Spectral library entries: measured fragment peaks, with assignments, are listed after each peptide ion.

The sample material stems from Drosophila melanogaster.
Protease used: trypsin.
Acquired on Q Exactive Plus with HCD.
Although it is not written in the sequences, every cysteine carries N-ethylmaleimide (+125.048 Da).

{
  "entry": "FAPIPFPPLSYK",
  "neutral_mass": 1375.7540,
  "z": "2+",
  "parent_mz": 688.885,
  "msms": [[97.170, 7.3], [101.071, 5.2], [102.055, 6.4], [105.391, 5.3], [110.072, 12.3], [120.081, 53.9, "imm. F"], [128.107, 7.1], [129.102, 33.4, "y1-H2O+"], [130.065, 6.3], [130.087, 8.8, "y1-NH3+"], [136.076, 17.0, "imm. Y"], [147.113, 14.6, "y1+"], [155.118, 4.3], [159.092, 7.3], [169.097, 3.8, "int(AP)"], [171.113, 4.7], [175.119, 11.4], [183.113, 4.5, "int(LS-H2O)"], [183.149, 87.0, "int(PI-CO)"], [185.129, 5.3], [187.144, 6.4], [191.118, 11.5, "a2+"], [199.181, 7.8], [200.139, 10.5], [201.124, 7.1, "int(LS)"], [211.144, 42.9, "int(PI)"], [215.139, 5.3], [217.134, 20.0, "int(PF-CO)"], [219.113, 15.2, "b2+"], [227.176, 4.7], [229.119, 6.2], [229.155, 3.8], [242.150, 3.9], [243.134, 4.0], [244.165, 5.0], [245.129, 20.6, "int(PF)"], [260.197, 7.5], [288.204, 6.1], [308.197, 4.4, "int(PIP)"], [316.166, 32.8, "b3+"], [340.151, 4.0], [352.703, 8.6, "y6++"], [358.161, 5.4], [401.256, 8.0, "a4+"], [429.249, 4.2, "b4+"], [474.763, 42.8, "y8++"], [503.275, 4.0], [503.778, 4.6], [576.251, 4.2], [576.305, 4.2], [612.410, 12.9], [682.359, 4.5], [686.389, 5.5, "y6-H2O+"], [704.398, 78.9, "y6+"], [711.478, 5.1], [776.469, 3.8], [795.409, 4.0], [851.468, 6.0, "y7+"], [903.525, 3.9], [904.536, 7.5], [948.519, 100.0, "y8+"], [958.033, 4.8], [1017.613, 4.9], [1158.660, 8.4, "y10+"]]
}
Certainty: 99%

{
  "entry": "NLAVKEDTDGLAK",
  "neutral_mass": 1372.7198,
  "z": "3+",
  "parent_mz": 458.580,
  "msms": [[97.169, 4.2], [102.055, 3.3, "imm. E"], [110.072, 6.7], [120.081, 21.3], [129.102, 100.0, "y1-H2O+"], [130.086, 15.6, "y1-NH3+"], [136.076, 7.4], [141.102, 7.7], [143.118, 15.8], [147.113, 20.7, "y1+"], [155.118, 10.9], [171.113, 4.2], [175.119, 6.4], [183.113, 14.2], [187.144, 3.5], [200.139, 58.6, "a2+"], [218.150, 12.0, "y2+"], [228.134, 10.8, "b2+"], [228.171, 4.2], [230.150, 4.4], [240.134, 6.3], [244.166, 4.1], [248.161, 3.4], [265.119, 4.7], [294.148, 5.6], [299.171, 4.5, "b3+"], [361.200, 5.0], [388.256, 10.9, "y4+"], [403.176, 9.2], [408.763, 3.4], [417.891, 3.7], [423.894, 15.5], [428.251, 4.9, "int(AVKE)"], [436.565, 13.8], [441.226, 4.0], [447.230, 24.9], [447.712, 4.9], [451.895, 3.1], [478.271, 3.1], [480.238, 5.2, "y9-NH3++"], [483.230, 5.0], [488.751, 26.8, "y9++"], [503.283, 5.7, "y5+"], [504.223, 9.1], [517.773, 3.6], [525.774, 6.0], [529.301, 6.3], [538.286, 16.2, "y10++"], [567.853, 4.5], [573.804, 35.1, "y11++"], [581.289, 4.4], [593.298, 5.9], [604.335, 5.6, "y6+"], [623.296, 6.6], [629.800, 3.6], [630.347, 5.2, "y12++"], [635.337, 6.3], [651.295, 6.6], [688.426, 7.6], [719.358, 7.5, "y7+"], [759.351, 3.6], [830.389, 4.3, "y8-H2O+"], [848.399, 20.5, "y8+"], [976.497, 8.9, "y9+"]]
}
Certainty: 99%

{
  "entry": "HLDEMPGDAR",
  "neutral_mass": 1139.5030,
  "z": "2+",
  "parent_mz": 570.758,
  "msms": [[84.045, 3.6, "imm. E-H2O"], [84.081, 8.9], [86.097, 21.7, "imm. L/I"], [87.080, 2.9], [97.169, 8.4], [98.929, 4.2], [102.055, 3.5, "imm. E"], [110.072, 90.3, "imm. H"], [129.102, 16.6], [130.086, 4.0], [138.066, 8.2], [147.113, 6.4], [157.134, 4.5], [174.087, 3.2], [175.119, 14.3, "y1+"], [178.134, 3.2], [185.128, 5.6], [202.082, 5.2], [204.135, 3.3], [206.128, 2.9], [215.139, 10.0], [219.116, 3.0], [223.155, 57.5, "a2+"], [243.134, 3.2], [246.156, 100.0, "y2+"], [251.150, 72.2, "b2+"], [262.315, 2.7], [269.160, 2.6], [270.108, 3.2, "int(PGD)"], [289.678, 2.6], [327.167, 3.6], [341.144, 3.1, "int(PGDA)"], [348.167, 10.6, "b3-H2O+"], [366.178, 6.7, "b3+"], [441.761, 5.7], [443.106, 3.1], [495.221, 10.1, "b4+"], [515.257, 16.4, "y5+"], [543.292, 3.0], [549.233, 13.3], [561.229, 6.3], [561.321, 2.8], [561.754, 7.5, "p-H2O++"], [563.960, 3.1], [574.192, 2.7], [626.262, 14.3, "b5+"], [626.307, 3.4], [636.304, 2.7], [637.294, 3.6], [646.298, 9.9, "y6+"], [697.366, 4.6], [710.390, 2.8], [744.681, 3.9], [775.340, 19.5, "y7+"], [835.404, 2.9], [882.518, 3.5], [890.367, 72.3, "y8+"], [895.361, 19.6, "b8+"], [898.452, 3.3], [920.285, 2.7], [924.439, 4.9], [1003.453, 34.8, "y9+"], [1032.480, 2.7], [1047.162, 3.0]]
}
Certainty: 99%

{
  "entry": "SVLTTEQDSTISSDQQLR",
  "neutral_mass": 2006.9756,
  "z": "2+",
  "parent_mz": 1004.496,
  "msms": [[159.113, 11.9, "a2+"], [175.119, 15.3, "y1+"], [185.092, 4.1], [187.108, 25.1, "b2+"], [187.145, 2.8, "int(LT-CO)"], [215.139, 9.6, "int(LT)"], [231.098, 3.1, "int(TE)"], [244.093, 2.8, "int(QD)"], [282.181, 2.8, "b3-H2O+"], [288.203, 8.1, "y2+"], [298.176, 4.6], [300.192, 16.2, "b3+"], [314.135, 3.3], [359.157, 2.8, "int(TEQ)"], [383.229, 9.0, "b4-H2O+"], [401.240, 14.4, "b4+"], [416.262, 8.0, "y3+"], [427.220, 2.8], [466.266, 10.9], [474.184, 4.3, "int(TEQD)"], [484.277, 13.7, "b5-H2O+"], [544.321, 18.2, "y4+"], [573.290, 3.4], [575.232, 4.4], [595.309, 9.9], [613.320, 10.4, "b6-H2O+"], [631.332, 4.4, "b6+"], [659.348, 12.5, "y5+"], [688.315, 4.5], [689.332, 2.9, "y12++"], [746.380, 25.1, "y6+"], [759.387, 3.4, "b7+"], [790.410, 3.1], [833.411, 100.0, "y7+"], [837.393, 2.8], [840.377, 3.5], [854.905, 4.3, "y15++"], [856.408, 3.3, "b8-H2O+"], [858.388, 2.8], [874.418, 5.1, "b8+"], [902.443, 3.2, "y16-H2O++"], [911.446, 3.7, "y16++"], [930.975, 2.8], [946.495, 34.0, "y8+"], [961.455, 2.9, "b9+"], [987.484, 4.5], [995.024, 4.5], [995.519, 16.1], [1026.476, 6.9], [1044.482, 4.9, "b10-H2O+"], [1047.542, 23.5, "y9+"], [1134.575, 35.1, "y10+"], [1139.557, 4.6], [1157.573, 2.9, "b11-H2O+"], [1249.602, 41.8, "y11+"], [1359.646, 4.9, "y12-H2O+"], [1360.638, 11.0, "y12-NH3+"], [1377.663, 41.4, "y12+"], [1488.686, 3.7, "y13-H2O+"], [1489.686, 3.9, "y13-NH3+"], [1506.703, 29.8, "y13+"], [1607.753, 28.6, "y14+"], [1708.798, 15.3, "y15+"], [1821.885, 3.3, "y16+"]]
}
Certainty: 99%